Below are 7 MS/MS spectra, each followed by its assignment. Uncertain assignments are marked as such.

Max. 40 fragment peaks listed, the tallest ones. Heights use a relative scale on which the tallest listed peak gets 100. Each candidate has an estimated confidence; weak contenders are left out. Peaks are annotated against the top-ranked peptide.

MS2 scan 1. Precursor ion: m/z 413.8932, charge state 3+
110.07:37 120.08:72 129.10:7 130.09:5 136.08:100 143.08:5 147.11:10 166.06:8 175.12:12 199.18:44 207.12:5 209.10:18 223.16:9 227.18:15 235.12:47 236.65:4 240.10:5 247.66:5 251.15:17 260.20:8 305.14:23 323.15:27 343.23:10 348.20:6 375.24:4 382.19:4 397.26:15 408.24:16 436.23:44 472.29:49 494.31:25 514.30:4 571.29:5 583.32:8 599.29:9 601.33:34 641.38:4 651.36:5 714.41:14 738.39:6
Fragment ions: no ion series assigned
Best match: no reliable match
Observed mass: 1238.658 Da

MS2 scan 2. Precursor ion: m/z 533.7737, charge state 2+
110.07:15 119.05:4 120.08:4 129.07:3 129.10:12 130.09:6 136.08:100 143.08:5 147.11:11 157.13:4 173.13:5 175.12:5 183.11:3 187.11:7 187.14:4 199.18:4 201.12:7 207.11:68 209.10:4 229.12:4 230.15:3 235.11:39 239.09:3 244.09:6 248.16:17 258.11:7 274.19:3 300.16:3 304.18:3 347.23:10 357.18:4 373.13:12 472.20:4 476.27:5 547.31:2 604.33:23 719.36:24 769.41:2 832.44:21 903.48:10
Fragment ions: 120.08 is imm(F); 129.10 is y1-18; 130.09 is y1-17; 147.11 is y1; 201.12 is a2; 229.12 is b2; 230.15 is y2-18; 248.16 is y2; 476.27 is y4; 604.33 is y5
Best match: VESFQDLTK - 0.90
Modifications: none; Taxon: Drosophila melanogaster; Observed mass: 1065.533 Da

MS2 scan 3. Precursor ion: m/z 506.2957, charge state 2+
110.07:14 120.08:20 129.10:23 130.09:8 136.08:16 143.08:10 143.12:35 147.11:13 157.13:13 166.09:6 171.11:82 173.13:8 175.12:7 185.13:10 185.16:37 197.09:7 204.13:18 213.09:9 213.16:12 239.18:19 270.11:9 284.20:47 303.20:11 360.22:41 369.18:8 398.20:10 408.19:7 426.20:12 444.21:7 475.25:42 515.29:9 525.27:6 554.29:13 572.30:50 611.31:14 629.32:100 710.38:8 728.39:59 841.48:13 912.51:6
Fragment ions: 129.10 is y1-18; 130.09 is y1-17; 143.12 is a2; 147.11 is y1; 171.11 is b2; 554.29 is b6-18; 572.30 is b6; 841.48 is y8; 912.51 is y9
Best match: VADSKAVPPK - 0.70
Observed mass: 1010.577 Da

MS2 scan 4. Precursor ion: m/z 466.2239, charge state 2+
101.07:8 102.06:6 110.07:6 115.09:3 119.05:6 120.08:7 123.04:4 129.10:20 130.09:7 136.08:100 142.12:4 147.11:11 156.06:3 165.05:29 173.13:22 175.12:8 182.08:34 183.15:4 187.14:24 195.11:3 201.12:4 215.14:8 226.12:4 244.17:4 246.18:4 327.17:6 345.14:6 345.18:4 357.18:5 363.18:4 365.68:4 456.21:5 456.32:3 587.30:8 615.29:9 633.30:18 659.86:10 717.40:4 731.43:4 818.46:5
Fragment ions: no ion series assigned
Best match: unknown
Observed mass: 930.433 Da

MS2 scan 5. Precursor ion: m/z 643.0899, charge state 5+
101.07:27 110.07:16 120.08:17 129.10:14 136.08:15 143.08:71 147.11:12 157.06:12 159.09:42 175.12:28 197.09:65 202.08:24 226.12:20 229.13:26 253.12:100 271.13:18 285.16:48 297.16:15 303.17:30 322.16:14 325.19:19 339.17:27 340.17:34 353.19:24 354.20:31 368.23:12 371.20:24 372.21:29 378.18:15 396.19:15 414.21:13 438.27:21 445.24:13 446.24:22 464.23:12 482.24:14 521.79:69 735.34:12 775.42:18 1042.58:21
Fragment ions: no ion series assigned
Best match: unidentified
Observed mass: 3210.413 Da

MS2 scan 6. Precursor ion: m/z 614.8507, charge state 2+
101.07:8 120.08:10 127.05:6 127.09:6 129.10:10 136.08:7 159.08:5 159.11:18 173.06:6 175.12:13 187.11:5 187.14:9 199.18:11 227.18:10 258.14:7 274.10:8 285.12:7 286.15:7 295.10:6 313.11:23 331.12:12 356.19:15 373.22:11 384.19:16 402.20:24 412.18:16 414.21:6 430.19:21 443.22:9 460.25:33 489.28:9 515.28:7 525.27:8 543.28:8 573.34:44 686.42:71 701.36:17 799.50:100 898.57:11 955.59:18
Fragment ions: no ion series assigned
Best match: no peptide assigned
Observed mass: 1227.687 Da

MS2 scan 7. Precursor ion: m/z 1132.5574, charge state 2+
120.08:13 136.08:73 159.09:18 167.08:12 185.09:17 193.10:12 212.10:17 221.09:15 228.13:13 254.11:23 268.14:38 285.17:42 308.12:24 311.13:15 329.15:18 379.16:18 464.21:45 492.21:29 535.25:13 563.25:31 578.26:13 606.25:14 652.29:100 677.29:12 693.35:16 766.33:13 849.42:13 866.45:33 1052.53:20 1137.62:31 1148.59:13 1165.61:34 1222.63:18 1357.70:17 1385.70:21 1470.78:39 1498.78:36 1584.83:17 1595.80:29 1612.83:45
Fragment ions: no ion series assigned
Best match: no peptide assigned
Observed mass: 2263.100 Da

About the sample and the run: Sample organism: Drosophila melanogaster. The protein sample was treated with trypsin for digestion. Measured on Q Exactive (HCD).